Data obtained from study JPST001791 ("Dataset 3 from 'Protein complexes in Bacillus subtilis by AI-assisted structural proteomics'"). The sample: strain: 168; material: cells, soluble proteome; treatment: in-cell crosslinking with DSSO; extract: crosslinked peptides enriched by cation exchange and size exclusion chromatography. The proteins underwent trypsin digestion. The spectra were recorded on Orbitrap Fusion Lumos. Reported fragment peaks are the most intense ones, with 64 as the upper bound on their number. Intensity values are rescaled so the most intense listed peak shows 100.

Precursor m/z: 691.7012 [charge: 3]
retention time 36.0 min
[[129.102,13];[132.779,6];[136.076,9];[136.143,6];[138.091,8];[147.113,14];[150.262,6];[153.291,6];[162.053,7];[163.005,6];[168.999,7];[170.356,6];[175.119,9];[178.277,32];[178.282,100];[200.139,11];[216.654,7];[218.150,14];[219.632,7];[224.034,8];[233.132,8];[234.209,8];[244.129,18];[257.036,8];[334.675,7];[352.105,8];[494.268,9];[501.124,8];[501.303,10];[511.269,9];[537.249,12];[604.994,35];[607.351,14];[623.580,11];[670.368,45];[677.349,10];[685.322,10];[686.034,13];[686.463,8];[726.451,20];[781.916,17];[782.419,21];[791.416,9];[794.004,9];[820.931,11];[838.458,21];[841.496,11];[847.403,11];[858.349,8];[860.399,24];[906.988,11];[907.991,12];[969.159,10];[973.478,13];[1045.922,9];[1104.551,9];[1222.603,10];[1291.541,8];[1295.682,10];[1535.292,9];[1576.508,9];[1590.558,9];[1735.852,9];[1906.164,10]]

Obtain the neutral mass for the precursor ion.
2072.082 Da, the result of (m/z minus 1.00728) times 3.

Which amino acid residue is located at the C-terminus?
It is lysine (K).

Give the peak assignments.
147.113 → y1
218.150 → y2
501.303 → y5
726.451 → y7
494.268 → y9²⁺
607.351 → y11²⁺
781.916 → y14²⁺
838.458 → y15²⁺
906.988 → y16²⁺
604.994 → y16³⁺
511.269 → b4
860.399 → b7
973.478 → b8
129.102 → y1-H2O
200.139 → y2-H2O
233.132 → a2
670.368 → prec-CH4SO³⁺
136.076 → imm(Y)
782.419 → y14²⁺ isotope

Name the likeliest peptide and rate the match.
M[+15.9949]LHIAYDLLM[+15.9949]NPKPVSAK
Conf.: 0.99
Not ruled out: nothing close